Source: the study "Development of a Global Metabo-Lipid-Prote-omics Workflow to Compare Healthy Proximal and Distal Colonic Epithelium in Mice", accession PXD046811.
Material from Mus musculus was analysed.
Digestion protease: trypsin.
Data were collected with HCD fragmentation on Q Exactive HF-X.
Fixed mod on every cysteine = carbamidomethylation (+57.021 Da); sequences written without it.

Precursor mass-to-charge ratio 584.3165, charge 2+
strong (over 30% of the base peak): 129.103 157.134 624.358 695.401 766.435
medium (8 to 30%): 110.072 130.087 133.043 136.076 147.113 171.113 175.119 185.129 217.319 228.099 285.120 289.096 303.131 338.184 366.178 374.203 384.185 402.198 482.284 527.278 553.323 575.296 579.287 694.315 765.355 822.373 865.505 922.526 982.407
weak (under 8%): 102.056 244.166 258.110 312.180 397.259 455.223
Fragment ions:
110.07  immonium H
171.11  int(VA)
175.12  y(1)
228.10  b(3)-H2O
285.12  b(4)-H2O
303.13  b(4)
312.18  y(2)
374.20  a(5)
384.19  b(5)-H2O
402.20  b(5)
455.22  b(6)-H2O
482.28  y(4)
553.32  y(5)
624.36  y(6)
695.40  y(7)
766.44  y(8)
865.51  y(9)
922.53  y(10)
Assignment: GSTGVAAAAGLHR
How sure: secure, 99%
Modified residues: none
Elemental formula: C48H82N18O16
Theoretical neutral mass: 1166.6156 Da
Explained intensity: 54%
Cleavages seen: 9 of 12
Organism: Mus musculus